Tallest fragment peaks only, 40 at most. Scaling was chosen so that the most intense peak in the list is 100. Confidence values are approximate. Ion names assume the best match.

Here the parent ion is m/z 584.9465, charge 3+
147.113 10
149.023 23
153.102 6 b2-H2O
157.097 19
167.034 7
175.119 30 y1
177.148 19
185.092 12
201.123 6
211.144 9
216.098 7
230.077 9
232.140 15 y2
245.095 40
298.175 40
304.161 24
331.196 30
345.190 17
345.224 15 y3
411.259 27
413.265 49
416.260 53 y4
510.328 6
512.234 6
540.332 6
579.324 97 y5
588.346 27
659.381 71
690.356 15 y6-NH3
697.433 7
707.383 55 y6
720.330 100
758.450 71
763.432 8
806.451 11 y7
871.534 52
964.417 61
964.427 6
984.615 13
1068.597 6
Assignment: LGMENDDTAVQYAIGR
Estimated confidence: 90%
Elemental formula: C73H117N21O27S
Monoisotopic mass: 1751.8148 Da
Error: +1.6 ppm
Intensity explained: 27%
From protein: Cleavage stimulation factor subunit 1 (Cstf1, Q99LC2)
Position in protein: 56-71
Order not shown by the fragments: L1-A9

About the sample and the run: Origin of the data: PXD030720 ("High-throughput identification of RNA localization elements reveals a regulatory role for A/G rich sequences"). The sample was prepared from Mus musculus. The sample: material: RNA pull-down eluate from differentiated neuronal cell lysate; extract: desthiobiotinylated RNA affinity purification. The enzyme used for digestion was trypsin. Acquisition instrument: Q Exactive HF. The peak lists were processed by MaxQuant, which moves fragments of known charge to their 1+ m/z.